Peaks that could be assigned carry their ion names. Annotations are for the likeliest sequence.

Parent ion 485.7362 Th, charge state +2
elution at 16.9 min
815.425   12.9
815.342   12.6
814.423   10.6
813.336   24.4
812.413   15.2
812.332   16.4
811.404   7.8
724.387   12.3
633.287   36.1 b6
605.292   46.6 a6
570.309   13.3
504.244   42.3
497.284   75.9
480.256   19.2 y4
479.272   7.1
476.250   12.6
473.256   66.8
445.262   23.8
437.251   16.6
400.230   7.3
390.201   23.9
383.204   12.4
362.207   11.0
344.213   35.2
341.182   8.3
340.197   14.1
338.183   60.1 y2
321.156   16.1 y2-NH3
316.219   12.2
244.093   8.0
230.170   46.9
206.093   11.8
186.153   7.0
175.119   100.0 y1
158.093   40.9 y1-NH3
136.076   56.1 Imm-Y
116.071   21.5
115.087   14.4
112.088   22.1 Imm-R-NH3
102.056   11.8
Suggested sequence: (ac)-M(ox)LSTAAYR (prob. 0.90)
Elemental formula: C41H67N11O14S
Cleavages seen: 3 of 7
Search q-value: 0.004
Protein: Proteasome subunit beta type-1 (Psmb1, O09061)
Location: 1-8
Measured neutral mass: 969.458 Da

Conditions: The sample under study is from Mus musculus. Conditions of this sample: material: skeletal muscle. For digestion, trypsin was used. Acquisition was done on Q Exactive HF.